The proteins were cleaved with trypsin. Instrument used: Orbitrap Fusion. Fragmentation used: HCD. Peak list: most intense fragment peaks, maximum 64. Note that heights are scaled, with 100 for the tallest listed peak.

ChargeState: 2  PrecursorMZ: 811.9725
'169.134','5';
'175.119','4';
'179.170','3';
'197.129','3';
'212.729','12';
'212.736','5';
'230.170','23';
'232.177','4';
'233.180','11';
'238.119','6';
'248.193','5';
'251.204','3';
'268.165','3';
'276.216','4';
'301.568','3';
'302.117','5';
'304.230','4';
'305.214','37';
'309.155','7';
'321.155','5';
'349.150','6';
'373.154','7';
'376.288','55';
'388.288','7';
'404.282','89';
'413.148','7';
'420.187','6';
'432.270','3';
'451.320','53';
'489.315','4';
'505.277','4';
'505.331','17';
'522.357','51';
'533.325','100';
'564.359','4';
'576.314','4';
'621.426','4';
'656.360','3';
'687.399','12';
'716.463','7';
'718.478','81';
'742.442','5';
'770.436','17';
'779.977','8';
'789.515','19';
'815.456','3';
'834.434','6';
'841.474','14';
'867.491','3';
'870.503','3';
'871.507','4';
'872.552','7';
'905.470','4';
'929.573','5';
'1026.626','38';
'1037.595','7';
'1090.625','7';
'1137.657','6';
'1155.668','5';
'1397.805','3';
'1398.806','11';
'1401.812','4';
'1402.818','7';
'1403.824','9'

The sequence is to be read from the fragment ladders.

Neutral mass 1621.930 Da (precursor m/z 811.9725, 2+).

y series, reading in from the C-terminus, initial value water plus a proton (19.018):
y1 451.320: +432.302 = K(+304.21)
y2 522.357: +71.037 = A
y3 621.426: +99.069 = V
y4 718.478: +97.052 = P
y5 789.515: +71.037 = A
y? 1090.625: +301.110 = possibly D + W
Between the last y ion and the whole peptide (MH+): 532.31 = possibly D + L/I, or E + V, or M + P, or N + N, after taking off the terminal +304.21

Beginning at a proton (1.007), read the b ions from the N-terminus:
b1 404.282: +403.275 = V with the terminal +304.21
b2 533.325: +129.043 = E
b4 687.399: +154.074 = possibly G + P
b5 834.434: +147.035 = M(+15.99)
b6 905.470: +71.036 = A

That gives [TMTpro]-VE<154.074>M[Oxidation]APVAK[TMTpro]; these steps do not settle the rest.

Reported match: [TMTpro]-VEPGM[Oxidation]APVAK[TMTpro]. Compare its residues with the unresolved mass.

- PG: calculated 154.074, observed 154.074
Its calculated mass is 1621.936 Da, and the precursor gives 1621.930.

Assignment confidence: very high, 99%
Peak labels: y_1 at 451.320 | y_2 at 522.357 | y_3 at 621.426 | y_4 at 718.478 | y_5 at 789.515 | y_8 at 1090.625 | b_1 at 404.282 | b_2 at 533.325 | b_4 at 687.399 | b_5 at 834.434 | b_6 at 905.470 | y_6-CH4SO at 872.552 | y_7-CH4SO at 929.573 | y_8-CH4SO at 1026.626 | y_9-CH4SO at 1155.668 | b_5-CH4SO at 770.436 | b_6-CH4SO at 841.474 | b_8-CH4SO at 1037.595 | a_1 at 376.288 | a_2 at 505.331 | p-CH4SO^2 at 779.977 | int(PV-CO) at 169.134 | int(PV) at 197.129 | int(APV) at 268.165 | int(PGM[Oxidation]) at 302.117 | int(PGM[Oxidation]A) at 373.154 | intact tag at 305.214